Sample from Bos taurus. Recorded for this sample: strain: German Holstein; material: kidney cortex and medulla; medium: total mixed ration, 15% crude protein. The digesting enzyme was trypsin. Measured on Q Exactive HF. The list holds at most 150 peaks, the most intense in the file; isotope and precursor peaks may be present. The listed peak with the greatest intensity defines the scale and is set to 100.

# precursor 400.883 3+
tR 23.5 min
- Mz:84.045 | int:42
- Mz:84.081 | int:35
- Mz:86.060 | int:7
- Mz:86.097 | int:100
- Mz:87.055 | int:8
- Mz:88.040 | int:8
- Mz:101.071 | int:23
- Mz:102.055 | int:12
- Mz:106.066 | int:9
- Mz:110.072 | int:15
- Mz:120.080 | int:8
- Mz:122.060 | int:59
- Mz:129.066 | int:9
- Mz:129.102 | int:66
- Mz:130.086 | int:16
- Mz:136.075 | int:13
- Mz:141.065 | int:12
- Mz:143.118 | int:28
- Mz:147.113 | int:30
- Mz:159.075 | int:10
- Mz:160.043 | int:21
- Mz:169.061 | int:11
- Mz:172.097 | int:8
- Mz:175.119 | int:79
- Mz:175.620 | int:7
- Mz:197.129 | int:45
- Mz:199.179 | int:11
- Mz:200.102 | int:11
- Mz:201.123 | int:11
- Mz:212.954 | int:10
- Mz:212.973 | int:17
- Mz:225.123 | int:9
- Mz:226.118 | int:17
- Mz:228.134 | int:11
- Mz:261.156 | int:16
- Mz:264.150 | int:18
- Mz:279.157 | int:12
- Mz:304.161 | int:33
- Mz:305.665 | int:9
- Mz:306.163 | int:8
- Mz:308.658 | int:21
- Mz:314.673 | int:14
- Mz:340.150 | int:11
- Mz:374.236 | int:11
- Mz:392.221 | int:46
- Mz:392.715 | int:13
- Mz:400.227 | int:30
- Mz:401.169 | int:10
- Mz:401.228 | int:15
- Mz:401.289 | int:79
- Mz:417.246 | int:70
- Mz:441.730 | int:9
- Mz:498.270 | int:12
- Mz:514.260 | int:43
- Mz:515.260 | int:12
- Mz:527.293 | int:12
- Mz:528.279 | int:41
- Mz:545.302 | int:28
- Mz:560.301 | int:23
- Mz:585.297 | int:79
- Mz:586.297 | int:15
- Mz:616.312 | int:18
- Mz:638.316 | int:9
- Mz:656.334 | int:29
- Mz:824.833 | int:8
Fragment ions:
* 84.045 = imm E-H2O
* 86.097 = imm L/I
* 88.040 = imm D
* 101.071 = imm Q
* 102.055 = imm E
* 175.119 = y1
* 264.150 = y4-H2O^2
* 304.161 = y2
* 417.246 = y3
* 514.260 = b4
* 515.260 = b4+i
* 527.293 = y4-H2O
* 528.279 = y4-NH3
* 545.302 = y4
* 585.297 = b5
* 586.297 = b5+i
* 656.334 = b6
Best hit: LREDAAQLER
Confidence: 99%
Modified residues: none; Chemical formula: C49H85N17O18; Monoisotopic mass: 1199.6258 Da; Backbone bonds with an ion: 6 of 9; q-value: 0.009; Source protein: RNA-directed DNA polymerase (EXOC3L2, A0AAA9RVT1); Residues: 652-661